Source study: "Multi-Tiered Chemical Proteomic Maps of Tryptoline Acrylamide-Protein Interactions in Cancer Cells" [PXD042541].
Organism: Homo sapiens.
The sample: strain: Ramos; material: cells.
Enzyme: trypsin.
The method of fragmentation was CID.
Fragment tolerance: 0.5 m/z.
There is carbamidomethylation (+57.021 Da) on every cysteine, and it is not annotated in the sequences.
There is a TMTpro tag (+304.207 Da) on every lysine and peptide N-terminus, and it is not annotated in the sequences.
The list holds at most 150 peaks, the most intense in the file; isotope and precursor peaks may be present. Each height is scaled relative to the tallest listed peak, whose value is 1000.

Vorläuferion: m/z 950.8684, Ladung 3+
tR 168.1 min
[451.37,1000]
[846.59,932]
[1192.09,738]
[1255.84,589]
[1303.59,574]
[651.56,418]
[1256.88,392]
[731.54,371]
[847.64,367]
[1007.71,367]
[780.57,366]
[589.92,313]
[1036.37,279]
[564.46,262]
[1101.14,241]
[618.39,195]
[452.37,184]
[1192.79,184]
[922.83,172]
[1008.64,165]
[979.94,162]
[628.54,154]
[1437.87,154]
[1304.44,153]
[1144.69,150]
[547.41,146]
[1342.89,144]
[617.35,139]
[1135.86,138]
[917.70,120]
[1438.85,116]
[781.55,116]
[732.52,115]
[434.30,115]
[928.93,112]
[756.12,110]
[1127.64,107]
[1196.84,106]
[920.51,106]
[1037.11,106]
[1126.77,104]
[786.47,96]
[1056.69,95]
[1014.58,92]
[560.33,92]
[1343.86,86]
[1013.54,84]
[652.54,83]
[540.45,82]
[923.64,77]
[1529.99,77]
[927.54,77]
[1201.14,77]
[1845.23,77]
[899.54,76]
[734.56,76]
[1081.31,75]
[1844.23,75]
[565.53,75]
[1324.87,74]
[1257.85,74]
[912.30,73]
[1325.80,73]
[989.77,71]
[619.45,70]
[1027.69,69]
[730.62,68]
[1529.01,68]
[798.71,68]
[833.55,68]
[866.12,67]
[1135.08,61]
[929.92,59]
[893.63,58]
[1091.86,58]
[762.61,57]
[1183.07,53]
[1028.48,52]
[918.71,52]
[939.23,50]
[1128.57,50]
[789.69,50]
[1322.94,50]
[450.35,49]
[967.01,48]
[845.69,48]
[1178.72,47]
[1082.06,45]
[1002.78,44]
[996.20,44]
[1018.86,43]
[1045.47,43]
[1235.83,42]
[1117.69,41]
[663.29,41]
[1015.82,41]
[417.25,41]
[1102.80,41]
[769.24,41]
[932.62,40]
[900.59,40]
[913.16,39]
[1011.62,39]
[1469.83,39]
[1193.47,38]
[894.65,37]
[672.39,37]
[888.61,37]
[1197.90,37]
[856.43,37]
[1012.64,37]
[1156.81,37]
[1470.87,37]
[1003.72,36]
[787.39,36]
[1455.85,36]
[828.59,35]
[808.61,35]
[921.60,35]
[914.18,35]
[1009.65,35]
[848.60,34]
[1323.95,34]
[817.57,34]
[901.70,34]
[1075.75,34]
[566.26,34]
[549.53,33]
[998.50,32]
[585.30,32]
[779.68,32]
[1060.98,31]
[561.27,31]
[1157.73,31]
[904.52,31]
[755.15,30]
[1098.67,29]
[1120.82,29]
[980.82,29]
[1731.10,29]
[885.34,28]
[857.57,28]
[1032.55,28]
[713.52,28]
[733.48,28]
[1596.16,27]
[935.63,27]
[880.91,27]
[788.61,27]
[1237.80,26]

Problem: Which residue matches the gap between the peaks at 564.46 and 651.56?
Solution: The residue matching the gap of 87.10 is serine (S), residue mass 87.03.

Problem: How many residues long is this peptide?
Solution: Peptide length = 21 residues.

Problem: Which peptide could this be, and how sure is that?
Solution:
* EIAIDVPNVSWSDIGGLESIK: high, 99%

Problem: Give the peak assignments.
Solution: y1 = 451.37, b5 = 846.59, b9 = 1255.84, y3 = 651.56, b9 13C = 1256.88, b4 = 731.54, b5 13C = 847.64, y7 = 1007.71, y4 = 780.57, b17^2+ = 1036.37, y2 = 564.46, b3 = 618.39, y1 13C = 452.37, b14^2+ = 922.83, y7 13C = 1008.64, b16^2+ = 979.94, b9^2+ = 628.54, b2 = 547.41, b10 = 1342.89, a6 = 917.70, y4 13C = 781.55, b4 13C = 732.52, b1 = 434.30, b11-18^2+ = 756.12, b10 13C = 1343.86, y3 13C = 652.54, b11 13C = 1529.99, y2 13C = 565.53, b10-18 = 1324.87, b3 13C = 619.45, b11 = 1529.01, y5 = 893.63, y9 = 1235.83, y8-18 = 1102.80, y6-18 = 932.62, y5 13C = 894.65, b8 = 1156.81, b5-18 = 828.59, b8 13C = 1157.73, y11^2+ = 755.15, y8 = 1120.82, b13 = 1731.10, b4-18 = 713.52, b9-18 = 1237.80